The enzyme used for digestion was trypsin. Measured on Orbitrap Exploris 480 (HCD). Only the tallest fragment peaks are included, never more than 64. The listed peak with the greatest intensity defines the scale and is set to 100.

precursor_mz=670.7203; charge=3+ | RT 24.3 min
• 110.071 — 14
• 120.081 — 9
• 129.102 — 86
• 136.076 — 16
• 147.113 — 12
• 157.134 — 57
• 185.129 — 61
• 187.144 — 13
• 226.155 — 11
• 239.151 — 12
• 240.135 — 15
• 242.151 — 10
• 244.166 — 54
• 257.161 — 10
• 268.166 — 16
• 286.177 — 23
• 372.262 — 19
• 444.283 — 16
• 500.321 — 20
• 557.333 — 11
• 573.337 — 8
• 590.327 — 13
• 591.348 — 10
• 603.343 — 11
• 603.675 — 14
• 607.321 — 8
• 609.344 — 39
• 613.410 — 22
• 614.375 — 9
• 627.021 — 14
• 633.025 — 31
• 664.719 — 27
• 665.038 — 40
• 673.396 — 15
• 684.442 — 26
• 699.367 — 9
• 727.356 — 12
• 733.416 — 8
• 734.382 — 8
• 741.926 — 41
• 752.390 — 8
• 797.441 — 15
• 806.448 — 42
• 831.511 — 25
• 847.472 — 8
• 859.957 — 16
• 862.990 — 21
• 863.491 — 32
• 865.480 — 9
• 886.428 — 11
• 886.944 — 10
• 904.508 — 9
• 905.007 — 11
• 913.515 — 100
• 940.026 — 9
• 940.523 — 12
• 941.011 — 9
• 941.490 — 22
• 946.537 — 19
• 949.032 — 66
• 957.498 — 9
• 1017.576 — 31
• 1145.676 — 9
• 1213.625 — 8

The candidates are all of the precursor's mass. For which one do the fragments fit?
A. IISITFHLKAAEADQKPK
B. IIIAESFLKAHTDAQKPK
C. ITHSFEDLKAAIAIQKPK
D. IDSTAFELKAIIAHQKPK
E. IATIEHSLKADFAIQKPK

IATIEHSLKADFAIQKPK, labeled E. Looking at matched b and y ions, we get 6 for A, 6 for B, 10 for C, 5 for D and 22 for E.

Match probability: 99%
Matched peaks: imm(H) = 110.071, imm(F) = 120.081, y1-H2O = 129.102, y1 = 147.113, a2 = 157.134, b2 = 185.129, y2-H2O = 226.155, y4-NH3^2 = 242.151, y2 = 244.166, QK internal = 257.161, b3-H2O = 268.166, b3 = 286.177, y3 = 372.262, y4 = 500.321, y10^2 = 573.337, b11^2 = 590.327, y16^3 = 609.344, y5 = 613.410, y17^3 = 633.025, precursor-H2O^3 = 664.719, precursor-NH3^3 = 665.038, y12^2 = 673.396, y6 = 684.442, y13-NH3^2 = 733.416, b7-H2O = 734.382, y13^2 = 741.926, b7 = 752.390, y14-H2O^2 = 797.441, y14^2 = 806.448, y7 = 831.511, b8-H2O = 847.472, y15^2 = 862.990, y15^2 13C = 863.491, b8 = 865.480, y16-H2O^2 = 904.508, y16-NH3^2 = 905.007, y16^2 = 913.515, y17-H2O^2 = 940.026, y17-NH3^2 = 940.523, y8 = 946.537, y17^2 = 949.032, y9 = 1017.576, y10 = 1145.676